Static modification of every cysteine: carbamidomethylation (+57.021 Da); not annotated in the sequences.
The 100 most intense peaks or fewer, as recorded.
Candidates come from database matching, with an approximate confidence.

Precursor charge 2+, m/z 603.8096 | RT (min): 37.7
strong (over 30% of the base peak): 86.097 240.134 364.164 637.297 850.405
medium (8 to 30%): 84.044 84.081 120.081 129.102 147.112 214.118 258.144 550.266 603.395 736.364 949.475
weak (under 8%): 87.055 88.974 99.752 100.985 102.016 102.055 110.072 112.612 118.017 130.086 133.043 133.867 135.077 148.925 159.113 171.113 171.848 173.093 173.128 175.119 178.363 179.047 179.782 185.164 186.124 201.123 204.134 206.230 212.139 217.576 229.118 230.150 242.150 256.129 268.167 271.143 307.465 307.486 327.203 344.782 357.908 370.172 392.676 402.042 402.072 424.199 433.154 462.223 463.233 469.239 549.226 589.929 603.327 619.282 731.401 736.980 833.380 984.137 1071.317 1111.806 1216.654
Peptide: GSIVNVSSVCGK - almost certain
Modifications: only the fixed ones
Chemical formula: C49H87N15O18S
Precursor mass error: -2.3 ppm
Intensity explained: 70%
Bond coverage: 9 of 11
Fragment annotation:
m/z 147.112: y1
m/z 204.134: y2
m/z 364.164: y3
m/z 463.233: y4
m/z 550.266: y5
m/z 637.297: y6
m/z 736.364: y7
m/z 850.405: y8
m/z 949.475: y9
m/z 258.144: b3
m/z 129.102: y1-H2O
m/z 130.086: y1-NH3
m/z 186.124: y2-H2O
m/z 619.282: y6-H2O
m/z 833.380: y8-NH3
m/z 240.134: b3-H2O
m/z 230.150: a3
m/z 173.128: internal SI-CO
m/z 201.123: internal SI
m/z 214.118: internal VN
m/z 327.203: internal IVN
m/z 84.081: K-NH3 immonium
m/z 86.097: L/I immonium
m/z 87.055: N immonium
m/z 133.043: C(cam) immonium

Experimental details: The sample was sourced from Schistosoma mansoni. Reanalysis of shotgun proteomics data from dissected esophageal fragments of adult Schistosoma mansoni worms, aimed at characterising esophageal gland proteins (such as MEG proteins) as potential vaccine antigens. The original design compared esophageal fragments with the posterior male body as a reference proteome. Sample details: material: esophageal fragment of adult worm; time: adult, 45 days after mouse infection. Cleaved with trypsin. The mass spectrometer was Q Exactive HF.